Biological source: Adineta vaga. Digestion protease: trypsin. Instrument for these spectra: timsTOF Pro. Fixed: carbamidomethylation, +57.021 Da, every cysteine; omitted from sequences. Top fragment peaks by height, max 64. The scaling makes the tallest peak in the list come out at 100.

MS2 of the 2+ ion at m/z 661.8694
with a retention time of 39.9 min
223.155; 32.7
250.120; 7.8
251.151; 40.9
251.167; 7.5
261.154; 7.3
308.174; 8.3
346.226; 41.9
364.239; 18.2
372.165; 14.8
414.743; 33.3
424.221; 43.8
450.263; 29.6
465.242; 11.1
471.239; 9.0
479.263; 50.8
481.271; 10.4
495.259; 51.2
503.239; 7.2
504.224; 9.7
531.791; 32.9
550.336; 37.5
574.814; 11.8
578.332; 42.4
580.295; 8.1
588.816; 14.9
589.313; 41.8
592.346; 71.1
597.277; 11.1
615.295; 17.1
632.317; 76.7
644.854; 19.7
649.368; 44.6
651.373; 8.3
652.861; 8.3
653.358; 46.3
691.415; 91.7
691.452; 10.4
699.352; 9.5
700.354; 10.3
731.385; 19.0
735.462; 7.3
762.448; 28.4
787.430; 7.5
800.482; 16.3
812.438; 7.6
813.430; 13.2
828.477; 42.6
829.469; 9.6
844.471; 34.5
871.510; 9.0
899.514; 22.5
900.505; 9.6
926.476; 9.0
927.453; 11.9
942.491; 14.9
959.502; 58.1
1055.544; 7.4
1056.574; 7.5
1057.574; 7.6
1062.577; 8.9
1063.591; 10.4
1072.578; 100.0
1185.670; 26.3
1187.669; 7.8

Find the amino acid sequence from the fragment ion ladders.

The neutral mass is 1321.724 Da for the 2+ precursor at m/z 661.8694.

y series (read from the C-terminus; start 19.018, water plus a proton):
y2 261.154: +242.136 = a gap consistent with E + L/I, or K + N
y3 424.221: +163.067 = Y
y4 495.259: +71.038 = A
y5 632.317: +137.058 = H
y6 731.385: +99.068 = V
y7 844.471: +113.086 = L/I
y8 959.502: +115.031 = D
y9 1072.578: +113.076 = L/I
y10 1185.670: +113.092 = L/I
How far from the last y ion to MH+? 137.06 = H

With a proton (1.007) as the starting point, the b ladder from the N-terminus reads:
b2 251.151: +250.144 = a gap consistent with H + L/I
b3 364.239: +113.088 = L/I
b4 479.263: +115.024 = D
b5 592.346: +113.083 = L/I
b6 691.415: +99.069 = V
b7 828.477: +137.062 = H
b8 899.514: +71.037 = A
b9 1062.577: +163.063 = Y
The gap from the last b ion to the whole peptide (MH+, less water) is 242.14, which corresponds to a gap consistent with E + L/I, or K + N

That gives HLLDLVHAY{242.136}; these steps do not settle the rest. L = Leu or Ile.

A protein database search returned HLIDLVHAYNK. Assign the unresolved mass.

242.136 Da is NK, whose residues add up to 242.138.
Its calculated mass is 1321.714 Da, and the precursor gives 1321.724.

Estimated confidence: 99%
Assignments: 223.155 = a2, 251.151 = b2, 261.154 = y2, 308.174 = internal VHA, 346.226 = b3-H2O, 364.239 = b3, 414.743 = b7++, 424.221 = y3, 450.263 = b8++, 471.239 = internal VHAY, 479.263 = b4, 495.259 = y4, 531.791 = b9++, 580.295 = b10-NH3++, 588.816 = b10++, 592.346 = b5, 615.295 = y5-NH3, 632.317 = y5, 652.861 = parent-H2O++, 653.358 = parent-NH3++, 691.415 = b6, 731.385 = y6, 800.482 = a7, 828.477 = b7, 844.471 = y7, 899.514 = b8, 959.502 = y8, 1055.544 = y9-NH3, 1062.577 = b9, 1072.578 = y9, 1185.670 = y10